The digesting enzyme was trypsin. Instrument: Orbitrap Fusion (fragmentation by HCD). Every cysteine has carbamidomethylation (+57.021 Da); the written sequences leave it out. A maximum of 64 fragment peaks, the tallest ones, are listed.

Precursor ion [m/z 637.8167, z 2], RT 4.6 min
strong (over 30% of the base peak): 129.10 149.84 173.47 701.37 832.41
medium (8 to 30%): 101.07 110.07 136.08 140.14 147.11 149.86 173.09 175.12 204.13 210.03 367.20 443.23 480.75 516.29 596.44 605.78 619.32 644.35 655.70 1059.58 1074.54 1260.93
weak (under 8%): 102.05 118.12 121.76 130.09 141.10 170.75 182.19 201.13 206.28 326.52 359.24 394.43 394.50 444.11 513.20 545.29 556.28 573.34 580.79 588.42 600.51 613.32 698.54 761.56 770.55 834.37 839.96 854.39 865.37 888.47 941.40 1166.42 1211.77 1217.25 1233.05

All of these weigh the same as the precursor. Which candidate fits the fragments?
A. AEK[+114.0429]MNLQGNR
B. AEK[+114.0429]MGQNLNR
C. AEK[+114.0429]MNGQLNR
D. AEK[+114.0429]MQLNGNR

(B)
Matching b and y ions: 5 for A, 7 for B, 5 for C and 5 for D.

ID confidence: firm, 99%
Peak labels:
175.12 → y1 +R
516.29 → y4 +NLN
644.35 → y5 +Q
701.37 → y6 +G
832.41 → y7 +M
1074.54 → y8 +K[+114.0429]
443.23 → b3 +AEK[+114.0429]
173.09 → a2
101.07 → Q immonium
102.05 → E immonium